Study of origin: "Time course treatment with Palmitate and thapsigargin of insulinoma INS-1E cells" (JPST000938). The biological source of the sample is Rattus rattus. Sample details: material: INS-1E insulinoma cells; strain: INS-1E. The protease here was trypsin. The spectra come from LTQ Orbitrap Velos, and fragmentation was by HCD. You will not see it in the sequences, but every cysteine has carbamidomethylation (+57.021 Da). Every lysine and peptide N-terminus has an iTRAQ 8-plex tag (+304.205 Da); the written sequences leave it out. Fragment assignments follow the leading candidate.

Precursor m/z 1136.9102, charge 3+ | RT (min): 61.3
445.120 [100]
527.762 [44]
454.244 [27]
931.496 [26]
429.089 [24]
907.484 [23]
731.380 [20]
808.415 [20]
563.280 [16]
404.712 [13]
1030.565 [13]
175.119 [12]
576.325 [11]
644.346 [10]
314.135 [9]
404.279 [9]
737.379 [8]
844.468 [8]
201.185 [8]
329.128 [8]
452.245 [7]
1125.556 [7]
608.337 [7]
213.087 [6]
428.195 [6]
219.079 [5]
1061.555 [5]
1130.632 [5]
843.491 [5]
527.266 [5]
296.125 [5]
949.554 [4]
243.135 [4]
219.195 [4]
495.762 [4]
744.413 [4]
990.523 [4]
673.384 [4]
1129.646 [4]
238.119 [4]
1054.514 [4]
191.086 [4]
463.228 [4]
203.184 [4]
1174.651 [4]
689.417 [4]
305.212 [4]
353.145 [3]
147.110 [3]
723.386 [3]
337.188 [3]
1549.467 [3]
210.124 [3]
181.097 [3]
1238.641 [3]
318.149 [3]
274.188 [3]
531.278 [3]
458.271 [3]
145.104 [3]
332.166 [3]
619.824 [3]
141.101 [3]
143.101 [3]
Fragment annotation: y1 = 175.119, y2 = 274.188, int(TPD-H2O) = 296.125, cleaved tag = 305.212, int(TPD) = 314.135, int(AVM[+15.9949]) = 318.149, int(PAC) = 329.128, int(M[+15.9949]AL) = 332.166, int(PACV) = 428.195, b1 = 452.245, int(PACVV) = 527.266, b3 = 608.337, y6 = 644.346, b4-CH4SO = 673.384, y7 = 731.380, b4 = 737.379, b5-CH4SO = 744.413, b5 = 808.415, b6-CH4SO = 843.491, y8 = 844.468, b6 = 907.484, y9 = 931.496, b7-CH4SO = 990.523, y10 = 1030.565, b7 = 1054.514, b8-CH4SO = 1061.555, b8 = 1125.556, y11 = 1129.646, y11 iso1 = 1130.632, b9-CH4SO = 1174.651, b9 = 1238.641
Suggested sequence: M[+15.9949]GVEAVM[+15.9949]ALLEGTPDTPACVVSLSGNQAVR
Match confidence: high, 99%
Not ruled out: none
Precursor error: +1.3 ppm; Measured neutral mass: 3407.709 Da